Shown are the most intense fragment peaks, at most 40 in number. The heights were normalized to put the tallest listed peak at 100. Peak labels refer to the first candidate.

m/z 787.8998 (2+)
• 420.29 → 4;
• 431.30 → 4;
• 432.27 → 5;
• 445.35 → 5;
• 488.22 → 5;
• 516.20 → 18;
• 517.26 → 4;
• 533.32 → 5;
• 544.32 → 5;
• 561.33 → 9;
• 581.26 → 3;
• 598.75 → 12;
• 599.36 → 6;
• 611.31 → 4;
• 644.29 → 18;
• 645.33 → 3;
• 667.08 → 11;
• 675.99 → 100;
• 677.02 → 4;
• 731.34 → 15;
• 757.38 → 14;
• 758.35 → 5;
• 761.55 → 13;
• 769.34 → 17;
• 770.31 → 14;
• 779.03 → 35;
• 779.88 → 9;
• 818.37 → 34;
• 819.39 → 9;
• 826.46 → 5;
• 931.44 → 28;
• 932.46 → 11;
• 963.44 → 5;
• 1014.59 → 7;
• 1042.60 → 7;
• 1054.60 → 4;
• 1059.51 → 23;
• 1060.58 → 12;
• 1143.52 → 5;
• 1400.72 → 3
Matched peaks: 432.27: y3+, 561.33: y4+, 731.34: y6+, 818.37: y7+, 931.44: y8+, 1059.51: y9+, 598.75: y10++, 675.99: y12++, 516.20: b5+, 644.29: b6+, 757.38: b7+, 1014.59: b10+, 1143.52: b11+, 1400.72: b13+, 544.32: y4-NH3+, 1042.60: y9-NH3+, 667.08: y12-H2O++, 826.46: b8-H2O+, 488.22: a5+, 779.03: precursor-H2O++, 517.26: b5+ isotope, 645.33: b6+ isotope, 758.35: b7+ isotope, 819.39: y7+ isotope, 932.46: y8+ isotope, 1060.58: y9+ isotope
Rank 1: (pyro)-QLPGHQLSGIEQER - firm
Theoretical neutral mass: 1573.7849 Da
Error: +0.1 ppm
Explained intensity: 80%

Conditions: The sample under study is from Arabidopsis thaliana. Peptides were generated by digestion with trypsin. The measurements were made on LTQ Orbitrap Velos. The fragment scans are low resolution (about ±0.5 m/z).